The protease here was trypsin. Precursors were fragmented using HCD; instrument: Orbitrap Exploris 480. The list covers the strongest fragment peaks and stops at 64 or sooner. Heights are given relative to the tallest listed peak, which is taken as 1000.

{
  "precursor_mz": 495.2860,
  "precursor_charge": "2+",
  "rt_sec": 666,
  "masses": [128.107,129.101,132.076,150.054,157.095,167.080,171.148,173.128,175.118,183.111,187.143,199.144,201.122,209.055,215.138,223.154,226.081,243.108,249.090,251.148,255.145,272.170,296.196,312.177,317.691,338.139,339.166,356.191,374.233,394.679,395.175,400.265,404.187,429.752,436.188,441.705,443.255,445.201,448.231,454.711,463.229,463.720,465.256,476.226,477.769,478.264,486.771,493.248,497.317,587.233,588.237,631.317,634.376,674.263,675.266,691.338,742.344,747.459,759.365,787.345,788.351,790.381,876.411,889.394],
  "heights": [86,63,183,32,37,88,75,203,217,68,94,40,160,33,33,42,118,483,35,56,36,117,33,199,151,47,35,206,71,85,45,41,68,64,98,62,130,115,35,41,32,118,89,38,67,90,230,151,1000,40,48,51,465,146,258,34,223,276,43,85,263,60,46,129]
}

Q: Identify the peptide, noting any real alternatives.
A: NQLHPKPR
How sure: very high, 99%

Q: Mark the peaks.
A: y4 = 497.32, b2 = 243.11, y5 = 634.38, y6 = 747.46, precursor-NH3(2+) = 486.77, y1 = 175.12, b3 = 356.19, b4 = 493.25, y5(2+) = 317.69, b2-NH3 = 226.08, y2 = 272.17, a4 = 465.26, y6(2+) = 374.23, y7-NH3(2+) = 429.75, int(LH) = 251.15, int(LH-CO) = 223.15, y3 = 400.27, b4-NH3 = 476.23, y2-NH3 = 255.15, b3-NH3 = 339.17